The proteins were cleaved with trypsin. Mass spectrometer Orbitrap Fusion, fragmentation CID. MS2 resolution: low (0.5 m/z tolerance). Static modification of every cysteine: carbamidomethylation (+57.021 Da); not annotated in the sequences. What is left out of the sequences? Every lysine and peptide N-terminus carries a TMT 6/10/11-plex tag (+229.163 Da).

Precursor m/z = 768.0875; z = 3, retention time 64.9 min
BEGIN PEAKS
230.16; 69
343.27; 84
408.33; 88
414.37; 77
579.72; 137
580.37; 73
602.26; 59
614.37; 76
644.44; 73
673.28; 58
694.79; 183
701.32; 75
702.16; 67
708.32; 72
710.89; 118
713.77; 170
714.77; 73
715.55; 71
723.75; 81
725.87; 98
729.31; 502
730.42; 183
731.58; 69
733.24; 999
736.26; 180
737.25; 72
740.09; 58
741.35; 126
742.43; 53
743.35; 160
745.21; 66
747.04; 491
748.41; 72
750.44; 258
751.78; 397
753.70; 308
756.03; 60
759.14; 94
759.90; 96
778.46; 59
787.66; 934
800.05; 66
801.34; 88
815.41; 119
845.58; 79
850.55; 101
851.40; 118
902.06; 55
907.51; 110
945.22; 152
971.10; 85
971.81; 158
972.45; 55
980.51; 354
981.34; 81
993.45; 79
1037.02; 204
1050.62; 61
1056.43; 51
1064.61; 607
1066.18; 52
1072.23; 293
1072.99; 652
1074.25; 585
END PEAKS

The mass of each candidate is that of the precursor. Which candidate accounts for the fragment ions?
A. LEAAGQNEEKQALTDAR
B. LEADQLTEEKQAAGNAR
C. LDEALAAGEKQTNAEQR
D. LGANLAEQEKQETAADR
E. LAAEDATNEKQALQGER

E, i.e. LAAEDATNEKQALQGER. Series b and y, matched ions: 5 for A, 7 for B, 6 for C, 4 for D and 20 for E.

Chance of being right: 99%
Peak identities: y12^2 787.66, b16^2 1064.61, b5 729.31, y11^2 or b10^2 751.78, y16^2 980.51, b5 13C 730.42, y15^2 945.22, y8^2 579.72, b11^2 815.41, b12^2 851.40, b13^2 907.51, y7 801.34, b1 343.27, b2 414.37, b4 614.37, y9^2 644.44, y5 602.26, y12-H2O^2 778.46, y6 673.28